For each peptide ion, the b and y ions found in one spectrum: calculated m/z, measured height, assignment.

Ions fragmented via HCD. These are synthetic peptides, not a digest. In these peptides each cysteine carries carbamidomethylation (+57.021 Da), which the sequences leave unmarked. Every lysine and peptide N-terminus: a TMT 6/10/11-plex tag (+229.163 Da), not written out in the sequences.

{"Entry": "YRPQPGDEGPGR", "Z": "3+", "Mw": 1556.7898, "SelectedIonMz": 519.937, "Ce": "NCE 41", "data": [[165.100, 2, "y3^2"], [175.119, 30, "y1"], [232.140, 3, "y2"], [275.171, 9, "b2^2"], [323.697, 4, "b3^2"], [329.193, 10, "y3"], [386.215, 64, "y4"], [387.727, 9, "b4^2"], [392.683, 8, "y8^2"], [393.234, 15, "b1"], [436.253, 2, "b5^2"], [464.764, 5, "b6^2"], [515.257, 65, "y5"], [522.277, 100, "b7^2"], [549.335, 4, "b2"], [583.289, 3, "y11^2"], [586.799, 28, "b8^2"], [615.309, 51, "b9^2"], [630.284, 11, "y6"], [646.387, 18, "b3"], [663.836, 2, "b10^2"], [687.306, 26, "y7"], [692.346, 11, "b11^2"], [774.446, 4, "b4"], [784.358, 59, "y8"], [912.417, 2, "y9"], [1009.470, 22, "y10"], [1043.547, 4, "b7"], [1172.590, 1, "b8"], [1229.611, 4, "b9"]]}

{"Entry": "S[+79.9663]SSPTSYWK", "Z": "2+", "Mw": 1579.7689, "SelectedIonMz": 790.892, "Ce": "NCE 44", "data": [[376.276, 100, "y1"], [397.169, 17, "b1"], [562.355, 69, "y2"], [725.418, 23, "y3"], [812.450, 20, "y4"], [913.498, 5, "y5"], [1010.551, 16, "y6"], [1097.583, 5, "y7"]]}

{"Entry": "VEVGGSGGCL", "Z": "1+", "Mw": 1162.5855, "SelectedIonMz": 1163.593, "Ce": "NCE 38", "data": [[292.133, 6, "y2"], [329.239, 40, "b1"], [458.281, 100, "b2"], [557.350, 18, "b3"], [607.250, 1, "y7"], [614.371, 14, "b4"], [671.393, 9, "b5"], [758.425, 6, "b6"], [815.446, 4, "b7"], [872.468, 3, "b8"], [1032.498, 2, "b9"]]}

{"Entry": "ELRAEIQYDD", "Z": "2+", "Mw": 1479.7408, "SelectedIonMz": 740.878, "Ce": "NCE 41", "data": [[134.045, 11, "y1"], [249.072, 22, "y2"], [359.213, 46, "b1"], [412.135, 4, "y3"], [414.742, 100, "b5^2"], [471.285, 18, "b6^2"], [472.297, 27, "b2"], [535.314, 40, "b7^2"], [616.845, 4, "b8^2"], [628.398, 6, "b3"], [674.359, 23, "b9^2"], [699.435, 4, "b4"], [828.478, 37, "b5"], [941.562, 12, "b6"], [1069.620, 10, "b7"], [1122.543, 15, "y9"]]}

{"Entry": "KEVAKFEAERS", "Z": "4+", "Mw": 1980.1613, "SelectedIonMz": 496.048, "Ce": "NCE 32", "data": [[106.050, 5, "y1"], [262.151, 23, "y2"], [294.218, 15, "b1^2"], [358.739, 36, "b2^2"], [408.273, 11, "b3^2"], [415.283, 13, "b5^3"], [443.792, 7, "b4^2"], [462.231, 20, "y4"], [464.306, 11, "b6^3"], [507.320, 68, "b7^3"], [530.999, 28, "b8^3"], [548.303, 6, "y7^2"], [574.013, 100, "b9^3"], [583.822, 20, "y8^2"], [633.356, 23, "y9^2"], [697.878, 13, "y10^2"], [738.342, 4, "y6"]]}

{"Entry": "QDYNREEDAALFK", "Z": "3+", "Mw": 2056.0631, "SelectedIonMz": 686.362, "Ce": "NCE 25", "data": [[120.081, 2, "Imm-F"], [358.229, 5, "b1"], [376.276, 16, "y1"], [453.735, 6, "b5^2"], [473.256, 26, "b2"], [518.256, 4, "b6^2"], [523.344, 22, "y2"], [582.778, 11, "b7^2"], [636.319, 4, "b3"], [636.428, 15, "y3"], [640.291, 100, "b8^2"], [675.810, 8, "b9^2"], [707.465, 7, "y4"], [711.328, 12, "b10^2"], [750.362, 4, "b4"], [767.870, 13, "b11^2"], [778.502, 54, "y5"], [792.915, 32, "y11^2"], [841.405, 6, "b12^2"], [850.428, 9, "y12^2"], [893.529, 7, "y6"], [1022.572, 3, "y7"], [1151.615, 3, "y8"]]}